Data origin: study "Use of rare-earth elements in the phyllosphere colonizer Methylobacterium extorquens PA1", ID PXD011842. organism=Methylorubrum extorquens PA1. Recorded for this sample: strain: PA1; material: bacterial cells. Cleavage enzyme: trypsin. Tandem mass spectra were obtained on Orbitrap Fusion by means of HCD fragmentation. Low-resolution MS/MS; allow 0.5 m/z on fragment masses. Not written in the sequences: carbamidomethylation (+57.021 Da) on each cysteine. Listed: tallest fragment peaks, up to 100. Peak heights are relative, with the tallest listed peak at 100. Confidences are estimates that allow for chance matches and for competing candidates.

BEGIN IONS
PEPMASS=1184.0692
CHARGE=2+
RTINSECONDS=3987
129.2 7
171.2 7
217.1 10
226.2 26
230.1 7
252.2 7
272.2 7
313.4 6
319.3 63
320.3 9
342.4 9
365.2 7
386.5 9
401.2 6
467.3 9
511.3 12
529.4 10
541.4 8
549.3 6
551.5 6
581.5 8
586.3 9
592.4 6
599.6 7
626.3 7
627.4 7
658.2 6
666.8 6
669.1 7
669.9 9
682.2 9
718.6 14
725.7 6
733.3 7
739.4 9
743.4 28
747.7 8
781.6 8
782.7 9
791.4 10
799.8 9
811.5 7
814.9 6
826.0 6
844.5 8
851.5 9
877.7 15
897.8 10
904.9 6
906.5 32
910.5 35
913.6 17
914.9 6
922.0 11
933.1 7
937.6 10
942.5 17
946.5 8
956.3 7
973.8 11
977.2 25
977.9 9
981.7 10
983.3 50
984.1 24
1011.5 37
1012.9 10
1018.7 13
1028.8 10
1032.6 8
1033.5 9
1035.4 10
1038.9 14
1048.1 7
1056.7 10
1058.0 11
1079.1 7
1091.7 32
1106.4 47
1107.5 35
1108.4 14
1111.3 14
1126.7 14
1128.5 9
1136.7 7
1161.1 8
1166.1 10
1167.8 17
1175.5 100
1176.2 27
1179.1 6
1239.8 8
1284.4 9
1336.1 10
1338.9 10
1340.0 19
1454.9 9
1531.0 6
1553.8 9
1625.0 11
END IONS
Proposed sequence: VSSEPKDAVNTLTDESLFDGSR, fairly high
Modified residues: none | Molecular formula: C99H159N27O40 | Theoretical neutral mass: 2366.1238 Da | Error: +0.0 ppm | Matched intensity: 26% | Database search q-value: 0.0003 | Precursor neutral mass: 2366.124 Da | Stretches of unproven order: V1-E4, P5-D7, N10-T11, T13-D14, S16-L17, F18-D19, G20-R22
Annotation: y3 (319.3), y5 (581.5), b7 (743.4), y7 (781.6), y8 (910.5), b9 (913.6), y18 2+ (983.3), y10 (1126.7), b11 (1128.5), precursor-H2O 2+ (1175.5), y13 (1454.9), y14 (1553.8)